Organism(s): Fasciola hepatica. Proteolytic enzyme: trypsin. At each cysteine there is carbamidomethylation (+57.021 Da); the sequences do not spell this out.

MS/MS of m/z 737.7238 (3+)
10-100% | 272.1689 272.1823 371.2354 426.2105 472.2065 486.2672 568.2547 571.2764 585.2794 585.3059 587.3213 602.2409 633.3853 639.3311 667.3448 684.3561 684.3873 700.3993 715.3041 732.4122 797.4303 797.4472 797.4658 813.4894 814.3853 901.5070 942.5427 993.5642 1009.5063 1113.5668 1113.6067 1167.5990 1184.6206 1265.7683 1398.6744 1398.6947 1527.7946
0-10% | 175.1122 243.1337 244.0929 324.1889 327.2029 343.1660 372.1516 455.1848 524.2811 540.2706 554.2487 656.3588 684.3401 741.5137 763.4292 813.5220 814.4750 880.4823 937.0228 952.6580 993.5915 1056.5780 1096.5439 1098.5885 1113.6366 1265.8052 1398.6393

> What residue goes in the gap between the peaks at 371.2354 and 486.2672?
The match is aspartate (D): gap 115.0318, residue mass 115.0269.

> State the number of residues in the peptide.
The peptide has 20 residues.

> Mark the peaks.
* 272.1689 = y2+ +PR
* 371.2354 = y3+ +V
* 486.2672 = y4+ +D
* 587.3213 = y5+ +T
* 700.3993 = y6+ +L
* 813.4894 = y7+ +L
* 942.5427 = y8+ +E
* 1056.5780 = y9+ +N
* 1113.6067 = y10+ +G
* 1184.6206 = y11+ +A
* 1527.7946 = y14+ +ITE
* 243.1337 = b2+ +IE
* 472.2065 = b4+ +DN
* 585.2794 = b5+ +I
* 684.3561 = b6+ +V
* 797.4472 = b7+ +I
* 1098.5885 = b10+ +TEA
* 1398.6744 = b13+ +GNE
* 1096.5439 = y10-NH3+
* 1167.5990 = y11-NH3+
* 455.1848 = b4-NH3+
* 568.2547 = b5-NH3+
* 880.4823 = b8-H2O+
* 1009.5063 = b9-H2O+
* 656.3588 = a6+
* 244.0929 = int NE
* 327.2029 = int NIV
* 372.1516 = int EAGN

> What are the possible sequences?
IEDNIVITEAGNELLTDVPR (99%)

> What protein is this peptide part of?
Xaa-Pro dipeptidase (D915_003212, A0A4E0RIJ6), residues 467 to 486.

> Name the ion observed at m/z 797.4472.
m/z 797.4472 is labelled b7+, which refers to the first 7 residues (IEDNIVI), charge 1+.

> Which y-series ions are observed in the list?
y2, y3, y4, y5, y6, y7, y8, y9, y10, y11 and y14.